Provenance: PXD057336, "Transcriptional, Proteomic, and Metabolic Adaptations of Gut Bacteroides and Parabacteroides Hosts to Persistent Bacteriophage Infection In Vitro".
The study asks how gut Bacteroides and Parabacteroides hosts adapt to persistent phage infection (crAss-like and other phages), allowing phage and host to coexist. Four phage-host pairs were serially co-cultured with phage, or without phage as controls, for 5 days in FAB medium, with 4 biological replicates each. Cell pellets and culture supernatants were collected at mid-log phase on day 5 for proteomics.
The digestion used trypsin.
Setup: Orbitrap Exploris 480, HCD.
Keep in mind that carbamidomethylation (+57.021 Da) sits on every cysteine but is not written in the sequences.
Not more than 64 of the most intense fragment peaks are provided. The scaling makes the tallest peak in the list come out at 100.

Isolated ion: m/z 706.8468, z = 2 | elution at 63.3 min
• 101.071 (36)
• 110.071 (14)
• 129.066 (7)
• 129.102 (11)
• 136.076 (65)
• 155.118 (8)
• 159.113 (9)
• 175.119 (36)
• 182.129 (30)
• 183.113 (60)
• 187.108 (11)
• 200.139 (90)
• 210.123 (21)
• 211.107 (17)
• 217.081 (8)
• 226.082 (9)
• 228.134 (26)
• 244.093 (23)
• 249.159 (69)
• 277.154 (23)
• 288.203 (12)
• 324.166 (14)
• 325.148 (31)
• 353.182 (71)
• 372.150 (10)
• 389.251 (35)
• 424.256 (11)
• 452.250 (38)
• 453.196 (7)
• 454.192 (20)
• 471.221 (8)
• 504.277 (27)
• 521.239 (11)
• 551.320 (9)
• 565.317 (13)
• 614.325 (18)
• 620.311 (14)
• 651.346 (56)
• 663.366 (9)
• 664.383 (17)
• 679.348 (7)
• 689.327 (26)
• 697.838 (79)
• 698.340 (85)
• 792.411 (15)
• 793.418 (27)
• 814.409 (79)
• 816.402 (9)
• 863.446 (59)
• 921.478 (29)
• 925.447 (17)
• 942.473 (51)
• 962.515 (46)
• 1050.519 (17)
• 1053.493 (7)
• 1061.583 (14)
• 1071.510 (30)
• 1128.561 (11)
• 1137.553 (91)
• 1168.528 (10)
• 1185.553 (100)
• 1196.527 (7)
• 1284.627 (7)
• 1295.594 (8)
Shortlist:
1) QVNEQYFDTLR: confident
PTMs: none; Error: +4.1 ppm; Intensity explained: 55%; Protein: Glycine dehydrogenase (decarboxylating) (gcvP, A0A6N2SGA2); Taxon: Bacteroides intestinalis
Labelled peaks: y(9) 1185.553 | a(2) 200.139 | precursor-H2O++ M+1 698.340 | precursor-H2O++ 697.838 | y(6) 814.409 | immonium Y 136.076 | y(5) 651.346 | y(7) 942.473 | a(1) 101.071 | y(1) 175.119 | y(3) 389.251 | b(3)-NH3 325.148 | y(8) 1071.510 | y(4) 504.277 | b(2) 228.134 | int. NE 244.093 | b(2)-H2O 210.123 | b(4)-NH3 454.192 | y(7)-NH3 925.447 | b(2)-NH3 211.107 | b(3)-H2O 324.166 | y(2) 288.203 | y(9)-NH3 1168.528 | int. NEQ 372.150 | int. NE-H2O 226.082 | b(4) 471.221 | int. DT 217.081 | y(8)-H2O 1053.493 | y(10) 1284.627
Likely co-fragmented peptide: YLSEQEVNYLR (2+, m/z 707.35): b(2) 277.154 | y(6) 793.418 | y(7) 921.478 | y(8) 1050.519 | y(9) 1137.553